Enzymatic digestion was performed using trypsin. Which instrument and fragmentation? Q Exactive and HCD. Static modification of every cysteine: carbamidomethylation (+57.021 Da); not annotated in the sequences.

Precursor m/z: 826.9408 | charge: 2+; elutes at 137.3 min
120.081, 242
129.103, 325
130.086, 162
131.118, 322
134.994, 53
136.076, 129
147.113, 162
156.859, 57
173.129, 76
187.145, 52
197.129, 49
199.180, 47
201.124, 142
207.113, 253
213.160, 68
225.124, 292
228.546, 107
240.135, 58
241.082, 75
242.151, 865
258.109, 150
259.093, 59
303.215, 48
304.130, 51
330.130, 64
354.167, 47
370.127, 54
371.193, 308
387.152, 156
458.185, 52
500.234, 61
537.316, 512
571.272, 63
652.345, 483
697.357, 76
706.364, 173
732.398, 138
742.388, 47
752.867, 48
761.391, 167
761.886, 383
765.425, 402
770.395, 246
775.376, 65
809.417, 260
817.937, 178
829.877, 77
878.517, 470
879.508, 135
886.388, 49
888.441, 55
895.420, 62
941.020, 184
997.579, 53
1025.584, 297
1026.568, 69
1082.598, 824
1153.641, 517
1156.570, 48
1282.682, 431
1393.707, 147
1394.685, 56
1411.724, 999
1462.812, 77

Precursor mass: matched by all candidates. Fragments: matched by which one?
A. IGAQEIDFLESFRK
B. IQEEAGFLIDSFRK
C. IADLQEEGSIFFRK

The answer is B, IQEEAGFLIDSFRK. The number of matched b and y ions is 7 for A, 18 for B and 3 for C.

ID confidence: 99%
Annotation: 147.11 = y1; 303.22 = y2; 537.32 = y4; 652.35 = y5; 765.43 = y6; 878.52 = y7; 1025.58 = y8; 1082.60 = y9; 1153.64 = y10; 1282.68 = y11; 1411.72 = y12; 706.36 = y12++; 770.40 = y13++; 242.15 = b2; 371.19 = b3; 500.23 = b4; 571.27 = b5; 888.44 = b8; 129.10 = y1-H2O; 130.09 = y1-NH3; 1393.71 = y12-H2O; 1394.69 = y12-NH3; 697.36 = y12-H2O++; 761.39 = y13-H2O++; 761.89 = y13-NH3++; 225.12 = b2-NH3; 354.17 = b3-NH3; 817.94 = precursor-H2O++; 241.08 = int EE-H2O; 258.11 = int QE; 259.09 = int EE; 330.13 = int EEA; 387.15 = int QEE; 120.08 = imm. F